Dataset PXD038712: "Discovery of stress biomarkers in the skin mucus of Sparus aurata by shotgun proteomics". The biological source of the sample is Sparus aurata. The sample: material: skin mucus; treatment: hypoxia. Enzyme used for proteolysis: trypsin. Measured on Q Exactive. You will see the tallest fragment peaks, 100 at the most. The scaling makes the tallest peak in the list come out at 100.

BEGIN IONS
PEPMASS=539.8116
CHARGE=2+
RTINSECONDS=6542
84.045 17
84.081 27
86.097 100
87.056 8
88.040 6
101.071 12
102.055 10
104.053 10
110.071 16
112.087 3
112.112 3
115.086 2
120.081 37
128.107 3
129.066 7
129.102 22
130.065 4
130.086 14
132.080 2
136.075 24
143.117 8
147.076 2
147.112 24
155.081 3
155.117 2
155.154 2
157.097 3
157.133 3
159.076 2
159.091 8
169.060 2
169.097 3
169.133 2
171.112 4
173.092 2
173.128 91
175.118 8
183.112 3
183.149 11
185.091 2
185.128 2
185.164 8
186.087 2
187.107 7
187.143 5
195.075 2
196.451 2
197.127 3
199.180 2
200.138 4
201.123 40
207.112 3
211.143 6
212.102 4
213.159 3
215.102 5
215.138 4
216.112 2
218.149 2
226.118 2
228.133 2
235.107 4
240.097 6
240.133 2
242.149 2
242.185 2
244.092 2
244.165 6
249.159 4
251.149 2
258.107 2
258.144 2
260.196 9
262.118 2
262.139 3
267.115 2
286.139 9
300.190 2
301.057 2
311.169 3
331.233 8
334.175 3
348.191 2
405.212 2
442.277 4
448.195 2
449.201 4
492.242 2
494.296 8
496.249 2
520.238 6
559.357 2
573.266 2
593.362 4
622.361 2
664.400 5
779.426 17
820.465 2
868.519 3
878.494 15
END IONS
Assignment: SLVDAVYALK
Estimated confidence: almost certain
Alternatives: nothing close
PTMs: none | Formula: C50H83N11O15 | Error: +1.5 ppm | Protein's organism: Sparus aurata | Neutral mass: 1077.609 Da | Order not fixed by the main ion series: S1-L2
Fragment matches:
147.112	y1
260.196	y2
331.233	y3
494.296	y4
593.362	y5
664.400	y6
779.426	y7
878.494	y8
201.123	b2
300.190	b3
129.102	y1-18
130.086	y1-17
242.185	y2-18
183.112	b2-18
173.128	a2
143.117	int(AV-28)
157.133	int(AL-28)
171.112	int(AV)
185.128	int(AL)
185.164	int(LV-28)
187.107	int(VD-28)
207.112	int(YA-28)
213.159	int(LV)
215.102	int(VD)
235.107	int(YA)
286.139	int(VDA)
334.175	int(AVY)
348.191	int(YAL)
405.212	int(AVYA)
449.201	int(DAVY)
84.081	Imm-K-17
86.097	Imm-L/I
88.040	Imm-D
136.075	Imm-Y